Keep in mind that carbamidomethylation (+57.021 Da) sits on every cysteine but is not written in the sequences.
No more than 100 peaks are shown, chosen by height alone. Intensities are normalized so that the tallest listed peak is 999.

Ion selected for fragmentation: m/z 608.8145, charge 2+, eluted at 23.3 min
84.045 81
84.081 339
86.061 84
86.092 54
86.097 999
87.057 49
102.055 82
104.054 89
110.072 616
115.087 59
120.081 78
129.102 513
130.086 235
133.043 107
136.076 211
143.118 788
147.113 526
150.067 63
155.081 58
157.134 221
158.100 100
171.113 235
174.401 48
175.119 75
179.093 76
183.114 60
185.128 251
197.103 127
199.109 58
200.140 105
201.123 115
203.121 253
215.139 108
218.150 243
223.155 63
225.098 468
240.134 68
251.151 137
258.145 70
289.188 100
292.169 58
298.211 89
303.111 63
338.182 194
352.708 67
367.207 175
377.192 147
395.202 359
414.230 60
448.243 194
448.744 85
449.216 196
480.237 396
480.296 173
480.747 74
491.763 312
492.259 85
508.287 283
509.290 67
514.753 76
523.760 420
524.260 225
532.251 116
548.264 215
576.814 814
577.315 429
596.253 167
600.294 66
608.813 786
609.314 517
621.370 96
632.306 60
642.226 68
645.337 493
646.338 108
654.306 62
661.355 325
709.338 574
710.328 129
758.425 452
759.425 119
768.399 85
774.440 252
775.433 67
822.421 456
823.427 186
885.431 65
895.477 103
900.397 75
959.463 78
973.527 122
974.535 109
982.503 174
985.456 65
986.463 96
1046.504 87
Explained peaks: 84.081 imm K-NH3, 86.097 imm L/I, 104.054 imm M, 110.072 imm H, 129.102 y1-H2O, 130.086 y1-NH3, 133.043 imm C(cam), 143.118 a2, 147.113 y1, 171.113 b2, 197.103 int(SH-CO), 200.140 y2-H2O, 201.123 y2-NH3, 218.150 y2, 223.155 int(HI-CO), 225.098 int(SH), 240.134 b3-H2O, 251.151 int(HI), 258.145 b3, 289.188 y3, 303.111 int(CAA), 338.182 int(ISH), 367.207 a4, 377.192 b4-H2O, 395.202 b4, 448.243 y8-CH4SO^2, 448.744 y8-CH4SO^2+i, 449.216 y4, 480.237 y8^2, 480.296 a5, 491.763 y9-CH4SO^2, 508.287 b5, 509.290 b5+i, 514.753 y9-H2O^2, 523.760 y9^2, 524.260 y9^2+i, 532.251 y5-CH4SO, 576.814 precursor-CH4SO^2, 577.315 precursor-CH4SO^2+i, 596.253 y5, 600.294 precursor-NH3^2, 608.813 precursor^2, 609.314 precursor^2+i, 621.370 b6, 645.337 y6-CH4SO, 646.338 y6-CH4SO+i, 709.338 y6, 758.425 y7-CH4SO, 759.425 y7-CH4SO+i, 768.399 b7, 822.421 y7, 823.427 y7+i, 895.477 y8-CH4SO, 1046.504 y9
Assignment: GISHILM[+15.9949]CAAK (confident)
PTMs: oxidation on M7; Calculated monoisotopic mass: 1215.6104 Da; Precursor error: +3.3 ppm; Bond coverage: 9 of 10; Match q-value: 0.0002; From protein: Electron transfer flavoprotein small subunit (etfB, B0MCQ5); Protein positions: 96-106; Species: Anaerostipes caccae; Residues whose order the peaks leave open: G1-I2

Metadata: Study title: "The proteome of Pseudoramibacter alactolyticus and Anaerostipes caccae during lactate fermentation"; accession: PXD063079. Organisms in this study: Anaerostipes caccae and Pseudoramibacter alactolyticus. Sample conditions: material: cells; time: mid-exponential phase. The digestion used trypsin. The instrument was Q Exactive, and the fragmentation method was HCD.